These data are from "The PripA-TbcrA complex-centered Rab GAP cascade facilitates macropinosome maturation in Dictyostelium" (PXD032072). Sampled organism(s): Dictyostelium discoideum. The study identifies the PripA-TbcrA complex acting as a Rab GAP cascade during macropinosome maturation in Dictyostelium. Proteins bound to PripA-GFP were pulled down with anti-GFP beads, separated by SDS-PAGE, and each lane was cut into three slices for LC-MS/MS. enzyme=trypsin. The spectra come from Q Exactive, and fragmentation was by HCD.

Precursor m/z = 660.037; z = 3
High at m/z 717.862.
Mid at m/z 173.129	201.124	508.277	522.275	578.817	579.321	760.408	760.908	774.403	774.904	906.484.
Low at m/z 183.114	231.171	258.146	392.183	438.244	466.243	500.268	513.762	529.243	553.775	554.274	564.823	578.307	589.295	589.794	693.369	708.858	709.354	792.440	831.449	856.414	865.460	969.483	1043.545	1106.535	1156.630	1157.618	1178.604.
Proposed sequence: TGVAHLNVNHIYDIISLV
Confidence: near certain, 98%
Modified residues: none
Elemental formula: C90H144N24O26
Matched intensity: 74%
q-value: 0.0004
Protein match: Penta-EF hand domain-containing protein 1 (pefA, Q95YL5)
Position in protein: 180-197
Protein's organism: Dictyostelium discoideum
Residues the ladder does not order: T1-V3, A4-H5, L6-N7, Y12-D13, I15-S16, L17-V18
Fragment matches: b13^2+ = 717.862, b10^2+ = 522.275, b9 = 906.484, b14^2+ 13C = 774.904, b14^2+ = 774.403, b11^2+ = 578.817, int. IS-CO = 173.129, int. IS = 201.124, y2 = 231.171, b13-NH3^2+ = 709.354, b16-H2O^2+ = 865.460, b3 = 258.146, b10 = 1043.545, b8 = 792.440, b5 = 466.243, b7 = 693.369, b11 = 1156.630, a5 = 438.244, int. HIYD = 529.243, int. IYD = 392.183, int. IS-H2O = 183.114, b13-H2O^2+ = 708.858, b10-NH3^2+ = 513.762